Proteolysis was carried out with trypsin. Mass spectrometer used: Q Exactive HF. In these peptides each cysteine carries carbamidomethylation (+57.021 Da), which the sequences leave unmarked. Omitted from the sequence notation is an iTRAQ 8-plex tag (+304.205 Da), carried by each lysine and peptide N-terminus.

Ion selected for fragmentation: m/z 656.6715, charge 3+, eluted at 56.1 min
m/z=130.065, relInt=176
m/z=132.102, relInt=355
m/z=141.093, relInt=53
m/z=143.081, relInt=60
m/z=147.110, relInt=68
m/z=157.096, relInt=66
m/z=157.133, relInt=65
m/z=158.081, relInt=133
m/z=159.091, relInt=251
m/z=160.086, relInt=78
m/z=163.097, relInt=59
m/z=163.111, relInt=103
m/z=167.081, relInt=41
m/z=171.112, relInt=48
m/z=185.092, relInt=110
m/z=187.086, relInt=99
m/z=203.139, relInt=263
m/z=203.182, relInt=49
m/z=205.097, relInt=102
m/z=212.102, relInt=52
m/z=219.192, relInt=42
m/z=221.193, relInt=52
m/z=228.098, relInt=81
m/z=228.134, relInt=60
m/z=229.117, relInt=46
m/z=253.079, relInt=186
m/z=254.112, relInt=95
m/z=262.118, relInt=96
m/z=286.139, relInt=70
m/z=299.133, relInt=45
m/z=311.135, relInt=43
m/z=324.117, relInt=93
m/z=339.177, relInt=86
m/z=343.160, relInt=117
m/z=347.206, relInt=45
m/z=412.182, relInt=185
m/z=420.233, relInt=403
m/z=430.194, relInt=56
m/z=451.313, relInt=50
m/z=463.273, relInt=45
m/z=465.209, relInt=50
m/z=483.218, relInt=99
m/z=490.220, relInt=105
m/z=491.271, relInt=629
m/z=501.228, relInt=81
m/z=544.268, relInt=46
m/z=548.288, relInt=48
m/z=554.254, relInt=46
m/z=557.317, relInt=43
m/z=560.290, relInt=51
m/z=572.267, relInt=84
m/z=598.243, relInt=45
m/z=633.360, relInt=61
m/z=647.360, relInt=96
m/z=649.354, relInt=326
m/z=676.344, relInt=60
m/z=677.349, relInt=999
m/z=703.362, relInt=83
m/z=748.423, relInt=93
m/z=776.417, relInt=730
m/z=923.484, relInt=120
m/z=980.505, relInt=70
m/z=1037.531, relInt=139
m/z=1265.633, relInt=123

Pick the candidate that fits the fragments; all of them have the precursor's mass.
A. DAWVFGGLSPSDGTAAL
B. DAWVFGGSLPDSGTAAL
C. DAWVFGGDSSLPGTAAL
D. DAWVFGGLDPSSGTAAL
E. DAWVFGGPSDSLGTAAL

Result: D, DAWVFGGLDPSSGTAAL. Matching the b and y ions to the spectrum gives 9 for A, 9 for B, 9 for C, 11 for D and 9 for E.

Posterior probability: 0.99
Ions assigned: 677.349 [b3]; 776.417 [b4]; 491.271 [b2]; 420.233 [b1]; 132.102 [y1]; 649.354 [a3]; 203.139 [y2]; 159.091 [imm W]; 1037.531 [b7]; 1265.633 [b9]; 923.484 [b5]; 343.160 [GGLD internal]; 185.092 [PS internal]; 205.097 [FG internal]; 262.118 [FGG internal]; 748.423 [a4]; 703.362 [y8]; 501.228 [PSSGTA internal]; 286.139 [GLD internal]; 980.505 [b6]; 157.096 [PS-CO internal]; 228.134 [GGL internal]; 143.081 [AA internal]; 171.112 [GL internal]; 229.117 [LD internal]; 463.273 [a2]; 167.081 [PS-H2O internal]